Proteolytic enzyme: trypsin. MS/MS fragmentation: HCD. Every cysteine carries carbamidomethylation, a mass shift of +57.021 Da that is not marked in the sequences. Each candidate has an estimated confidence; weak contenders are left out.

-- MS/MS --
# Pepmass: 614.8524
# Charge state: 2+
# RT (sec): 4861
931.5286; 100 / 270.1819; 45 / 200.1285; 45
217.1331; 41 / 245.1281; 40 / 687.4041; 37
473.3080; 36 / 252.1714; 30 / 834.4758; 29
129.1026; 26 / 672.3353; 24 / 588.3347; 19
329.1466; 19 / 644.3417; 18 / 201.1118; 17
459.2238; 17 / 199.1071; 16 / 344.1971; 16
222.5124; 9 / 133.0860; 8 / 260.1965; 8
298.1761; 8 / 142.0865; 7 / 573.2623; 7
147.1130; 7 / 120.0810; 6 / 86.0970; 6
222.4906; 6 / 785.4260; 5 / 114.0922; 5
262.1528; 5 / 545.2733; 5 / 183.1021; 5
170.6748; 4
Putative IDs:
1. [Formyl]-IGVPFVDGGVIK | 80%
2. something else | 20%
Interpreted peaks: 86.0970 imm(L/I), 114.0922 a1, 120.0810 imm(F), 129.1026 y1-H2O, 142.0865 b1, 147.1130 y1, 199.1071 b2, 217.1331 internal PF-CO, 245.1281 internal PF, 260.1965 y2, 270.1819 a3, 298.1761 b3, 329.1466 internal VDGG, 344.1971 internal VPF, 459.2238 internal PFVD, 473.3080 y5, 588.3347 y6, 687.4041 y7, 834.4758 y8, 931.5286 y9